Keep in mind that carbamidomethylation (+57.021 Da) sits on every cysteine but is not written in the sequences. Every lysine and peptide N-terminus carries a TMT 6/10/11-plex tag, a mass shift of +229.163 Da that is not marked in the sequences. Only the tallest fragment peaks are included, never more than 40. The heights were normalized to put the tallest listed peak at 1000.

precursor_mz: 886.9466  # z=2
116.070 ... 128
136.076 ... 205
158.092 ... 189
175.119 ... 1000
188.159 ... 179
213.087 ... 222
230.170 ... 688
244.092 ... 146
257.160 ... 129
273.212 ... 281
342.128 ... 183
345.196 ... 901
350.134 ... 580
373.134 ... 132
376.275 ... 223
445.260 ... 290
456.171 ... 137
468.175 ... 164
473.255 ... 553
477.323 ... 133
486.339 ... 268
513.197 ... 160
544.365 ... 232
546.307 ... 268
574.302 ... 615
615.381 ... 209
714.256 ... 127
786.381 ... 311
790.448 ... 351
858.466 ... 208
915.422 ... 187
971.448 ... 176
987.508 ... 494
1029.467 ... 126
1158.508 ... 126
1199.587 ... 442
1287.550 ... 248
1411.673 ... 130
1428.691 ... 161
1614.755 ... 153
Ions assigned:
y1 175.119
y4 486.339
y5 615.381
y7 858.466
y8 987.508
y10 1199.587
y12 1428.691
b1 345.196
b2 473.255
b3 574.302
b5 786.381
b6 915.422
b7 1029.467
b8 1158.508
b9 1287.550
y1-NH3 158.092
y2-NH3 257.160
y12-NH3 1411.673
a2 445.260
a3 546.307
int. PD 213.087
int. EN 244.092
int. PDE 342.128
int. ENE 373.134
int. PDEN 456.171
int. PDENEE 714.256
tag ion 230.170
Match: DQTPDENEEVIVR
Confidence: very high
Explained intensity: 74% | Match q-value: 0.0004 | Protein: Insulin-like growth factor 2 mRNA-binding protein 2 (IGF2BP2, Q9Y6M1) | Position in protein: 548-560

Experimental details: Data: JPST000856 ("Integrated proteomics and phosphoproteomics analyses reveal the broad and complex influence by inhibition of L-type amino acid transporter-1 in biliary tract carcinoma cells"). Taxon: Homo sapiens. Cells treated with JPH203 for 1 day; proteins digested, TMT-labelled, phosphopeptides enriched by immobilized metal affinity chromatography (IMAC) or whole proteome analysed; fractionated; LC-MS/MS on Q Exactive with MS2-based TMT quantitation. Sample details: strain: KKU-100; material: biliary tract cancer cells; extract: whole proteome. Cleaved with trypsin. Spectrometer: Q Exactive.